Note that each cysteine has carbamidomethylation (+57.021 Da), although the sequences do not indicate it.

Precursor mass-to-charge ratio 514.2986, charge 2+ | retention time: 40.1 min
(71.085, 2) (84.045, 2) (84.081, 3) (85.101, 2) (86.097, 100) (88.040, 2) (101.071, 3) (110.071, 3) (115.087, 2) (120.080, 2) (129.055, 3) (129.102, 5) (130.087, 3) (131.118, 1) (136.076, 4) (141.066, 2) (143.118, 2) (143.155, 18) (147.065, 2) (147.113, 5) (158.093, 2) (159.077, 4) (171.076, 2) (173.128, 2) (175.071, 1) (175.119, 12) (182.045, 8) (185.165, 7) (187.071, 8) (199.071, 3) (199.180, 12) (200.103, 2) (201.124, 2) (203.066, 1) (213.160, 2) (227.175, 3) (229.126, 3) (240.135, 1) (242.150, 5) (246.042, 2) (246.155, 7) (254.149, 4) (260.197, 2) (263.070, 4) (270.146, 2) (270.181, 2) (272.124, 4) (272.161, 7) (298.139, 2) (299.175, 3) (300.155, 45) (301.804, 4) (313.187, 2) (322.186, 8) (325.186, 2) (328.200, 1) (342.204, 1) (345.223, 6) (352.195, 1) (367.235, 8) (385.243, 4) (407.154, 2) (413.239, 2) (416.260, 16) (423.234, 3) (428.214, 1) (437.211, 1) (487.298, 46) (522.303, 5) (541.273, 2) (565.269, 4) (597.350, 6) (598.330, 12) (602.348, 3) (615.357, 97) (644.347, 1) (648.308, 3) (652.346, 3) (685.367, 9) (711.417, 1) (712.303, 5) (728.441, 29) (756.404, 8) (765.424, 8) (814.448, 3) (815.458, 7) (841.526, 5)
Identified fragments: 175.119 is y1 +R; 246.155 is y2 +A; 345.223 is y3 +V; 416.260 is y4 +A; 487.298 is y5 +A; 615.357 is y6 +Q; 728.441 is y7 +I; 841.526 is y8 +L; 187.071 is b2 +AD; 300.155 is b3 +L; 413.239 is b4 +I; 158.093 is y1-NH3; 229.126 is y2-NH3; 328.200 is y3-NH3; 598.330 is y6-NH3; 711.417 is y7-NH3; 159.077 is a2; 272.161 is a3; 385.243 is a4; 199.180 is int. LI-CO; 200.103 is int. QA; 227.175 is int. LI; 242.150 is int. IQ; 313.187 is int. IQA; 342.204 is int. DLI; 84.045 is imm(Q-NH3); 86.097 is imm(L/I); 88.040 is imm(D); 101.071 is imm(Q)
Proposed sequence: ADLIQAAVAR, 0.99
Elemental formula: C44H78N14O14; Calculated monoisotopic mass: 1026.5822 Da; Error: +0.4 ppm; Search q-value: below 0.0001; Source protein: Ribosomal eL28/Mak16 domain-containing protein (SMACR_07107, A0A8S8ZJB6); Taxon: Sordaria macrospora; Observed mass: 1026.583 Da; Order taken from the database: A1-D2
Probable second peptide in the scan: GDVAYVTFR [z=2] - 272.124 is b3; 322.186 is y2; 423.234 is y3; 522.303 is y4; 685.367 is y5; 756.404 is y6

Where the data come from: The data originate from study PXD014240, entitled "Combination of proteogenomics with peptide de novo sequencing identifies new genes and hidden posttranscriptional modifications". This one is from Sordaria macrospora. Conditions of this sample: strain: R19027 (wild type); genotype: wild type; genome: PRJNA391581; material: mycelium; time: 7 days; medium: BMM liquid medium; method: trypsin digestion, pH 8. Proteins were proteolysed with trypsin.